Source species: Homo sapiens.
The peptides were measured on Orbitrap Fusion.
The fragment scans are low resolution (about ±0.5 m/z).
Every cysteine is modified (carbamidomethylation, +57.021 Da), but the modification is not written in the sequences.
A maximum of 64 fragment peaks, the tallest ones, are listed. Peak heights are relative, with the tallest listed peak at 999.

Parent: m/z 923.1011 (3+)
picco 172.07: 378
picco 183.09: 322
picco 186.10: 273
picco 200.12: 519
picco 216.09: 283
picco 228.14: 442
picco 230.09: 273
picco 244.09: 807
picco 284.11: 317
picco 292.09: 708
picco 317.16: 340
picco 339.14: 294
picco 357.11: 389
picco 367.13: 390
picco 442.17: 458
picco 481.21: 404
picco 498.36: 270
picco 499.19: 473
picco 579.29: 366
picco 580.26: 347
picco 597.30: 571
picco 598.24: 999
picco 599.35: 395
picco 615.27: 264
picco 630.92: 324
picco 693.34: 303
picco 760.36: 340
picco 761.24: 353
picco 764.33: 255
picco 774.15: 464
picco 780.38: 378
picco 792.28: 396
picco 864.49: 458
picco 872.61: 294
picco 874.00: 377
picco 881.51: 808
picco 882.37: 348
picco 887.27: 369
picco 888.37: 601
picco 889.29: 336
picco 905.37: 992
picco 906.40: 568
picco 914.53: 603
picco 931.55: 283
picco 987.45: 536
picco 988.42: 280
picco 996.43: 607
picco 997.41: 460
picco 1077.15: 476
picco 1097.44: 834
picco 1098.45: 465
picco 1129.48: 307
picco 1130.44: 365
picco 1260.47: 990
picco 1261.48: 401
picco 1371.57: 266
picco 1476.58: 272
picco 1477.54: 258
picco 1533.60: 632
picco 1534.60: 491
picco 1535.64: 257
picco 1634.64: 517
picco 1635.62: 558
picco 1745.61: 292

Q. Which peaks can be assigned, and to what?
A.
| m/z | ion |
|---|---|
| 442.17 | y4 |
| 579.29 | y5 |
| 693.34 | y6 |
| 780.38 | y7 |
| 881.51 | y8 |
| 996.43 | y9 |
| 1097.44 | y10 |
| 1260.47 | y11 |
| 630.92 | y11^2 |
| 1476.58 | y13 |
| 1533.60 | y14 |
| 1634.64 | y15 |
| 931.55 | y17^2 |
| 1077.15 | y19^2 |
| 200.12 | b2 |
| 615.27 | b6 |
| 1371.57 | y12-18 |
| 1745.61 | y16-17 |
| 598.24 | b6-17 |
| 761.24 | b7-17 |
| 888.37 | b8-18 |
| 987.45 | b9-18 |
| 172.07 | a2 |
| 599.35 | b6-17 M+1 |
| 882.37 | y8 M+1 |
| 889.29 | b8-18 M+1 |
| 997.41 | y9 M+1 |
| 1098.45 | y10 M+1 |
| 1261.48 | y11 M+1 |
| 1477.54 | y13 M+1 |
| 1534.60 | y14 M+1 |
| 1635.62 | y15 M+1 |

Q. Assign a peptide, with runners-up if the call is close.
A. QATTNVYQVQTGSEYTDTSNHSSLK[Label:13C(6)15N(2)]
Confidence in the match: confident

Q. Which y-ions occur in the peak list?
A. y4, y5, y6, y7, y8, y9, y10, y11, y13, y14, y15, y17 and y19.

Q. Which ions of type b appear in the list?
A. b2 and b6.